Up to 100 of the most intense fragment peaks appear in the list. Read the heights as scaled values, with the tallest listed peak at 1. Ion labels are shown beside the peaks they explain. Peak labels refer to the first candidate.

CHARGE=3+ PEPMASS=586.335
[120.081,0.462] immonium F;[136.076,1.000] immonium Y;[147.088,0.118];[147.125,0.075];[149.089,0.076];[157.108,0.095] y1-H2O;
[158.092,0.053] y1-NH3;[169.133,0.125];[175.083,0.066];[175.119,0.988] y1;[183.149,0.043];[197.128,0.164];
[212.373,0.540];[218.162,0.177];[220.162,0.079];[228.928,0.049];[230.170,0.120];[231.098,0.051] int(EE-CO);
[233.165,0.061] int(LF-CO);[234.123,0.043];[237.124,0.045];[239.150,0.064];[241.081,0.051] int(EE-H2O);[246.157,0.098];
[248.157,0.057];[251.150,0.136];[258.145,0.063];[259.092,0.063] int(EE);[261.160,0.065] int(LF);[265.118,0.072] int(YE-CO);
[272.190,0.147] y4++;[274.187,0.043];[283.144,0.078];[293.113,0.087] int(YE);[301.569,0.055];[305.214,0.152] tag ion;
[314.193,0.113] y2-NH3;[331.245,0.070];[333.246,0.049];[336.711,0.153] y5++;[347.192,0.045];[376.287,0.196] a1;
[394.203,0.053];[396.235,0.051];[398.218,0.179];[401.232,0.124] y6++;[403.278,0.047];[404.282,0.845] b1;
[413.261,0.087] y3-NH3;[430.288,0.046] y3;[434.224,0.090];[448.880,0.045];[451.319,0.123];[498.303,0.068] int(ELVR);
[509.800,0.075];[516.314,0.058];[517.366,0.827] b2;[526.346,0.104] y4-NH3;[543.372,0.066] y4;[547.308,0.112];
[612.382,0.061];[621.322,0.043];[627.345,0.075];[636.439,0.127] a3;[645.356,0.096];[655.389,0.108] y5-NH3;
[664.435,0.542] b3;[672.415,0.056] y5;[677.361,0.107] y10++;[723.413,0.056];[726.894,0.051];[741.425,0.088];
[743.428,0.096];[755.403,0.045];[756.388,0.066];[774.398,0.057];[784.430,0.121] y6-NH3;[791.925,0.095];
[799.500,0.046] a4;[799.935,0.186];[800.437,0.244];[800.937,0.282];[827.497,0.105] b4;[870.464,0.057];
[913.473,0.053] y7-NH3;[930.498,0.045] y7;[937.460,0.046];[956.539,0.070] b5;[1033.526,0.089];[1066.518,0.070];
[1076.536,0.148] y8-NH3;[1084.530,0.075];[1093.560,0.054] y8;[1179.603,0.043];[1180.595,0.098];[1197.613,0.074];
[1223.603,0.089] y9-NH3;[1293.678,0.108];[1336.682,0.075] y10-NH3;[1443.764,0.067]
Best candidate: [+304.2071]-VLFYEEELVRR
Estimated probability: 99%
Modifications: a TMTpro tag on the N-terminus; Chemical formula: C75[13C]7H130N18[15N]2O22; Matched intensity: 58%; From protein: Serine/threonine-protein kinase MRCK beta (Cdc42bpb, Q7TT49); Protein positions: 694-704

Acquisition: The sample under study is from Rattus norvegicus. Sample details: material: whole brain. Protease used: trypsin. Fragment spectra were generated by HCD and measured on Orbitrap Fusion.